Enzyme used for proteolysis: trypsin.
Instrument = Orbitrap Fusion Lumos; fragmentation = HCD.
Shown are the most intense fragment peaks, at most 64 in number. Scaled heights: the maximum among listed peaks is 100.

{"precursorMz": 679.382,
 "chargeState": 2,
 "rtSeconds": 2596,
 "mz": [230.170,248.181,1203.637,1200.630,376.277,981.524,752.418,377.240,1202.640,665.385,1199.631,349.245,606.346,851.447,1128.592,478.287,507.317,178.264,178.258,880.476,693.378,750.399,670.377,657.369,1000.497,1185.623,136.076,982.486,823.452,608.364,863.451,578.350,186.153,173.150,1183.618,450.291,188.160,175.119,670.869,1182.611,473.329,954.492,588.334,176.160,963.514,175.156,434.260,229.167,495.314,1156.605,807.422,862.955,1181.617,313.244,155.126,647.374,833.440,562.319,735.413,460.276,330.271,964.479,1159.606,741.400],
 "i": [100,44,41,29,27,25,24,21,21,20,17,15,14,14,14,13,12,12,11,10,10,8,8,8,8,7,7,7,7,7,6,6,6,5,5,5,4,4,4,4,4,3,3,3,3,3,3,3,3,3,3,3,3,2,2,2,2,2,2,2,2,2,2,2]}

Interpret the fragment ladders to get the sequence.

Neutral mass 1356.749 Da (precursor m/z 679.382, 2+).

The y ladder begins at 19.018 (water plus a proton) and is read from the C-terminus:
y1 376.277: +357.259 = K(+229.16)
y2 507.317: +131.040 = M
y3 608.364: +101.047 = T
y4 665.385: +57.021 = G
y5 752.418: +87.033 = S
y6 880.476: +128.058 = Q
y7 981.524: +101.048 = T
Mass difference, last y ion to MH+: 376.23 = F with the terminal +229.16

Take a proton (1.007) as the start and read the b series from the N-terminus:
b1 377.240: +376.233 = F with the terminal +229.16
b2 478.287: +101.047 = T
b3 606.346: +128.059 = Q
b4 693.378: +87.032 = S
b5 750.399: +57.021 = G
b6 851.447: +101.048 = T
b7 982.486: +131.039 = M
Remaining mass between the last b ion and MH+ - H2O: 357.26 = K(+229.16)

Peptide match [+229.1629]-FTQSGTMK[+229.1629]; calc. mass 1356.748 Da.

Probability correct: 99%
Fragment annotation: 230.170 -> intact tag; 349.245 -> a1; 376.277 -> y1; 377.240 -> b1; 450.291 -> a2; 460.276 -> b2-H2O; 478.287 -> b2; 507.317 -> y2; 578.350 -> a3; 588.334 -> b3-H2O; 606.346 -> b3; 608.364 -> y3; 647.374 -> y4-H2O; 665.385 -> y4; 670.377 -> precursor-H2O++; 670.869 -> precursor-NH3++; 693.378 -> b4; 750.399 -> b5; 752.418 -> y5; 823.452 -> a6; 833.440 -> b6-H2O; 851.447 -> b6; 863.451 -> y6-NH3; 880.476 -> y6; 954.492 -> a7; 963.514 -> y7-H2O; 964.479 -> b7-H2O; 981.524 -> y7; 982.486 -> b7